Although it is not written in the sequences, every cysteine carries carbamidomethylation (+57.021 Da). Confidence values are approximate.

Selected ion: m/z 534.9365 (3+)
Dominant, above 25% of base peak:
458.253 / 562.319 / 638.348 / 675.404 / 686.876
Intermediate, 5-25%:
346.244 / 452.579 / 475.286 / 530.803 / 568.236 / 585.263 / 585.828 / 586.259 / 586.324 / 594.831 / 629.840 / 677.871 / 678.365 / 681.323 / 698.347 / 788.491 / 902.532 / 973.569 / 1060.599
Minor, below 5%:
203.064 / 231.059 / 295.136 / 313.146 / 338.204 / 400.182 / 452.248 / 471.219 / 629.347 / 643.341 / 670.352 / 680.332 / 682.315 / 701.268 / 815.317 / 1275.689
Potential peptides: unassigned
Precursor neutral mass: 1601.788 Da

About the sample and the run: Organism(s): Candidatus Lokiarchaeum ossiferum. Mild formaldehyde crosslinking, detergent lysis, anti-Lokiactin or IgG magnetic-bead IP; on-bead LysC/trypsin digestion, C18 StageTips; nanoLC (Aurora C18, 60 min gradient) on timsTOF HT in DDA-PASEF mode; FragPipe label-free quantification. Proteins were digested with trypsin. Source instrument: timsTOF HT.